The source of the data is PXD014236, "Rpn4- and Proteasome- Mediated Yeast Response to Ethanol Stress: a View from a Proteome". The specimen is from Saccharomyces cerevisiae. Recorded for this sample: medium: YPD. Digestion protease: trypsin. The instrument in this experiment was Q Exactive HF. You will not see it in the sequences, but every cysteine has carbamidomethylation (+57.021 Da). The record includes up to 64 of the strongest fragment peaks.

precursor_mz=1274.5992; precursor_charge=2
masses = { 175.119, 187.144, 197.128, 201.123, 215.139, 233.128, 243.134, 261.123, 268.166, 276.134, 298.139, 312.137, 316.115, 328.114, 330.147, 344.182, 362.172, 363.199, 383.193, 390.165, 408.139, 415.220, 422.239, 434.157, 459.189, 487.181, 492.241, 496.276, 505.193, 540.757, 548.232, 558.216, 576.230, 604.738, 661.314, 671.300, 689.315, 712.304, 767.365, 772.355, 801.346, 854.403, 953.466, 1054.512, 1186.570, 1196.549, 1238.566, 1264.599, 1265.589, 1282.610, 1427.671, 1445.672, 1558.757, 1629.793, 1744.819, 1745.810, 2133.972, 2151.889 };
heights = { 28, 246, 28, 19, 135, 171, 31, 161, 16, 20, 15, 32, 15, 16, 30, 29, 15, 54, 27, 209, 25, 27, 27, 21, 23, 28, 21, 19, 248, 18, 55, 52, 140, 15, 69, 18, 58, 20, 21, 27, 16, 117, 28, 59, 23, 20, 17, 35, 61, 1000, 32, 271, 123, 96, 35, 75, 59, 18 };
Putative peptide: TIEAPYEDALYPMTVSFQESTR, 0.99
Modified residues: none | Monoisotopic mass: 2547.1839 Da | Precursor mass error: -0.0 ppm | Backbone bonds with an ion: 15 of 21 | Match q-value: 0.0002 | From protein: Coatomer subunit delta (RET2, P43621) | Species: Saccharomyces cerevisiae | Observed mass: 2547.184 Da | Specificity: one end was not made by the enzyme
Assignments: y11 1282.610, y12 1445.672, int. PYED 505.193, a2 187.144, int. PYE 390.165, int. PY-CO 233.128, int. PY 261.123, int. PYEDA 576.230, b2 215.139, y13 1558.757, y7 854.403, y14 1629.793, parent-H2O++ 1265.589, y18 2133.972, y9 1054.512, int. PYEDAL 689.315, y3 363.199, y11-H2O 1264.599, y15 1744.819, y12-H2O 1427.671, int. PMT-H2O 312.137, int. IE 243.134, int. PMT 330.147, b3 344.182, y1 175.119, y8 953.466, b2-H2O 197.128, b4 415.220, int. YED 408.139, y6 767.365, y4 492.241, int. FQ 276.134, int. TV 201.123, int. EAP 298.139, int. EDA 316.115